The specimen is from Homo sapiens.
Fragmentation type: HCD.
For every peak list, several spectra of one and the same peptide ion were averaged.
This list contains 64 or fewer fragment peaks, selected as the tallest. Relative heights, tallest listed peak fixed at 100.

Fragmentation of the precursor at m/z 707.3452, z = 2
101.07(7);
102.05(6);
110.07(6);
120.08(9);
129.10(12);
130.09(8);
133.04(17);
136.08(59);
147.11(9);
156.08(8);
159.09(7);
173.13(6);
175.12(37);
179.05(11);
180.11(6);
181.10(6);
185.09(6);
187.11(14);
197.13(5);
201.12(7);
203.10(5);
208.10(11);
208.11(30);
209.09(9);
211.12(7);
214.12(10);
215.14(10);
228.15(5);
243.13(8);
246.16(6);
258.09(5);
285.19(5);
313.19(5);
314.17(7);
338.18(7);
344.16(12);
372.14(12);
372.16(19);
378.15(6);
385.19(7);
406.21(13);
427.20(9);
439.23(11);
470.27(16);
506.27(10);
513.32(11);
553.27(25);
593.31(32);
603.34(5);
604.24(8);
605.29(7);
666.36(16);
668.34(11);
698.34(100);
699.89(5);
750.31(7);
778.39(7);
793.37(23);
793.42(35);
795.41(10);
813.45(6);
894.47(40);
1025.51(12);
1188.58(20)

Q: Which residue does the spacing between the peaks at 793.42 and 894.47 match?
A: The spacing of 101.05 matches threonine (T), whose residue mass is 101.05.

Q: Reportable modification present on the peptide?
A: Nope.

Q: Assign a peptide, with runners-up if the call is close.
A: QPYMTSISYRPA (0.99)

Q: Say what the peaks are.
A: 187.11 is y2 +PA; 506.27 is y4 +YR; 593.31 is y5 +S; 793.42 is y7 +SI; 894.47 is y8 +T; 1025.51 is y9 +M; 1188.58 is y10 +Y; 208.11 is b2-H2O; 209.09 is b2-NH3; 372.16 is b3-NH3; 604.24 is b5-NH3; 605.29 is b10-H2O²⁺; 101.07 is a1; 698.34 is prec-H2O²⁺; 173.13 is SI-CO internal; 201.12 is SI internal; 136.08 is imm(Y)

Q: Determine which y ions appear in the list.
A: y2, y4, y5, y7, y8, y9 and y10.

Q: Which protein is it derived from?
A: Keratin-associated protein 16-1 (KRTAP16-1, A8MUX0), residues 413 to 424.

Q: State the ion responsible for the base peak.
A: The annotation at m/z 698.34 is prec-H2O²⁺, which stands for the whole peptide after loss of water.